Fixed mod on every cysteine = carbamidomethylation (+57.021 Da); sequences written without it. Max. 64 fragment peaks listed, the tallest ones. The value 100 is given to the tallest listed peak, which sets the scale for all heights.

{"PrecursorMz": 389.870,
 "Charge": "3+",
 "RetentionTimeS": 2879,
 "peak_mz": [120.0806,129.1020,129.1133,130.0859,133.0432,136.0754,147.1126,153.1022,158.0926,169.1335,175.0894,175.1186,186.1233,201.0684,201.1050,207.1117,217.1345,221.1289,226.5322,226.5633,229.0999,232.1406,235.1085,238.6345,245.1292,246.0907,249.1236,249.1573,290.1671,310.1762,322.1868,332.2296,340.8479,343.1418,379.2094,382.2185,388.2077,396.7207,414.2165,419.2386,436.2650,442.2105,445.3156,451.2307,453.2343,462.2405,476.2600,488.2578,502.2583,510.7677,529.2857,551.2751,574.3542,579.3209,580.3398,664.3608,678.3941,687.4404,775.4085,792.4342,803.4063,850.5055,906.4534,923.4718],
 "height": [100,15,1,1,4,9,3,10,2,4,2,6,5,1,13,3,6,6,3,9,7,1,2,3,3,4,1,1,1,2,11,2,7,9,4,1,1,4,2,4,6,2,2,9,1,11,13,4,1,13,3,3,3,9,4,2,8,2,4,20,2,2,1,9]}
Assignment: FPMNVKEFR, probability 0.99
Modifications: none; Elemental formula: C54H82N14O13S; Theoretical neutral mass: 1166.5906 Da; Backbone bonds with an ion: 8 of 8; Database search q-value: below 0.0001; From protein: ABC-type dipeptide transport system, periplasmic component (Ferpe_1462, H9UDD8); Stretches of unproven order: none
Ions assigned:
| m/z | ion |
|---|---|
| 175.12 | y1 |
| 322.19 | y2 |
| 451.23 | y3 |
| 579.32 | y4 |
| 290.17 | y4^2 |
| 678.39 | y5 |
| 792.43 | y6 |
| 396.72 | y6^2 |
| 923.47 | y7 |
| 462.24 | y7^2 |
| 510.77 | y8^2 |
| 340.85 | y8^3 |
| 245.13 | b2 |
| 158.09 | y1-NH3 |
| 775.41 | y6-NH3 |
| 388.21 | y6-NH3^2 |
| 906.45 | y7-NH3 |
| 453.23 | y7-H2O^2 |
| 502.26 | y8-NH3^2 |
| 217.13 | a2 |
| 201.11 | PM-CO internal |
| 229.10 | PM internal |
| 246.09 | MN internal |
| 343.14 | PMN internal |
| 442.21 | PMNV internal |
| 120.08 | Imm-F |
| 129.11 | Imm-R |
Apparently also in the isolation window: IMAYIEIGKK (3+, m/z 389.23): y1 147.11, y3 332.23, y4 445.32, y5 574.35, y6 687.44, y7 850.51

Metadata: Sampled organism(s): Fervidobacterium pennivorans DSM 9078. Recorded for this sample: strain: DSM 9078; genome: CP003260. Digestion enzyme: trypsin. Spectra were acquired on Orbitrap Exploris 480.